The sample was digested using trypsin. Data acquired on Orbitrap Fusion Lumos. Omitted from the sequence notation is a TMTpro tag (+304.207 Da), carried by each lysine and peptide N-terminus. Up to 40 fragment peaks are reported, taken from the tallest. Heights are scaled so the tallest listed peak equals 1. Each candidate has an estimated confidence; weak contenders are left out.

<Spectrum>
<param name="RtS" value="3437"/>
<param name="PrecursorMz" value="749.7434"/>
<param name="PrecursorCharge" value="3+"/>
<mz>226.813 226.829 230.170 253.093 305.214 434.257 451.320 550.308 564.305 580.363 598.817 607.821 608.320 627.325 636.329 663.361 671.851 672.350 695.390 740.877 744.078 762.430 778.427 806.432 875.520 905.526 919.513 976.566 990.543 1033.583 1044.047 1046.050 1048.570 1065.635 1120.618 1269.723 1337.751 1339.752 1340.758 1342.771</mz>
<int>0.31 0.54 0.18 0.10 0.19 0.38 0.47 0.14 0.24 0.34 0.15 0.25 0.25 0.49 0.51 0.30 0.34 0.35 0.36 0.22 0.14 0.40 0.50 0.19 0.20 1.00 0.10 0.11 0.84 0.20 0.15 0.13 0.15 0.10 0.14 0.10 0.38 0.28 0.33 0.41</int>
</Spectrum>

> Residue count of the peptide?
It contains 16 residues.

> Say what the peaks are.
int. DH at 253.093, tag ion at 305.214, b1 at 434.257, y1 at 451.320, b8++ at 564.305, y2 at 580.363, b9-H2O++ at 598.817, b9++ at 607.821, b9++ iso1 at 608.320, b10-H2O++ at 627.325, b10++ at 636.329, b4 at 663.361, b11++ at 671.851, b11++ iso1 at 672.350, y3 at 695.390, b5 at 762.430, b6 at 875.520, y5 at 905.526, y6 at 976.566, b7 at 990.543, y7 at 1033.583, y8 at 1120.618

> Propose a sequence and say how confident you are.
EGATVLDHSGAPLDEK, 0.99

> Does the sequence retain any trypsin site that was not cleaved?
None.

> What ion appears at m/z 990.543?
Ion b7 is the peak at m/z 990.543: the first 7 residues (EGATVLD), charge 1+.

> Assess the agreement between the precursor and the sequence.
A theoretical m/z of 749.7419 puts the error at +2.0 ppm.

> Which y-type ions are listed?
y1, y2, y3, y5, y6, y7 and y8.